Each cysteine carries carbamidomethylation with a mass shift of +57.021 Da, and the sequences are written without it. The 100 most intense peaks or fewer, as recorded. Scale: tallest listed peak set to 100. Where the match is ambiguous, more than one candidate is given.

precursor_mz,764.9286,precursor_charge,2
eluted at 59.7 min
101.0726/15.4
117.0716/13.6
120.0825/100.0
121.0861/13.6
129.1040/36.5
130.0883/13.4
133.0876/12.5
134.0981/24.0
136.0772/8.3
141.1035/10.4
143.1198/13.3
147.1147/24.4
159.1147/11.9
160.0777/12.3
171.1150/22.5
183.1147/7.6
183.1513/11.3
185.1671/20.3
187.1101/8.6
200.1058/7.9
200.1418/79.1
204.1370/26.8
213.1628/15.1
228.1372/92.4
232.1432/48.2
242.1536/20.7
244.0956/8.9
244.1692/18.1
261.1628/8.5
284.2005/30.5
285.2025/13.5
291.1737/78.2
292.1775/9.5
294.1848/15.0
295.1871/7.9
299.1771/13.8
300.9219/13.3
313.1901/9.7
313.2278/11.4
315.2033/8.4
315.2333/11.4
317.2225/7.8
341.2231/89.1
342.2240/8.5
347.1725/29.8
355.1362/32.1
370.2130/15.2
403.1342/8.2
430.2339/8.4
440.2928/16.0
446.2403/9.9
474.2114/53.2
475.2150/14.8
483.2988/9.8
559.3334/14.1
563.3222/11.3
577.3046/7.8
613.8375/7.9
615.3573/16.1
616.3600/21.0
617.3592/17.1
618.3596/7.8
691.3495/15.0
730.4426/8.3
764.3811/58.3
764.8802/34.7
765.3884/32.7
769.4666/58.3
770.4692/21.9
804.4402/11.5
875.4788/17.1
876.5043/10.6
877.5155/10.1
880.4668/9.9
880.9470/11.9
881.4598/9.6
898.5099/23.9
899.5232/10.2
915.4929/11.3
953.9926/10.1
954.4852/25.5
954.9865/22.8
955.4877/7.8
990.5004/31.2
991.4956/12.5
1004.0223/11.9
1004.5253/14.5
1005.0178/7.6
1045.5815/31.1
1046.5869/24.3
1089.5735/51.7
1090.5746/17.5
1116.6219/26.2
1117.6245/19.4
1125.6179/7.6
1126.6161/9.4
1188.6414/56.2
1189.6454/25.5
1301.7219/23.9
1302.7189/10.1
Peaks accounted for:
F immonium	120.08
F immonium 13C	121.09
y1-H2O	129.10
y1-NH3	130.09
y1	147.11
a2	200.14
b2	228.14
y2	244.17
ALN internal	299.18
a3	313.23
y3	315.20
b3	341.22
b3 13C	342.22
y4	430.23
b4	440.29
y5	577.30
y6	691.35
y7	804.44
y8	875.48
y9	990.50
y9 13C	991.50
y10	1089.57
y10 13C	1090.57
y11	1188.64
y11 13C	1189.65
y12	1301.72
y12 13C	1302.72
Candidates:
* NLIVVDALNFDAPK	99%
Modifications: none | Monoisotopic mass: 1527.8297 Da | Share of listed intensity explained: 38% | Backbone bonds with an ion: 12 of 13 | Neutral mass: 1527.843 Da

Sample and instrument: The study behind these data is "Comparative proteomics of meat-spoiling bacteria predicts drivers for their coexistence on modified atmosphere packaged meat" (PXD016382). Proteolysis: trypsin. The measurements used Q Exactive HF-X as the mass spectrometer and HCD for fragmentation.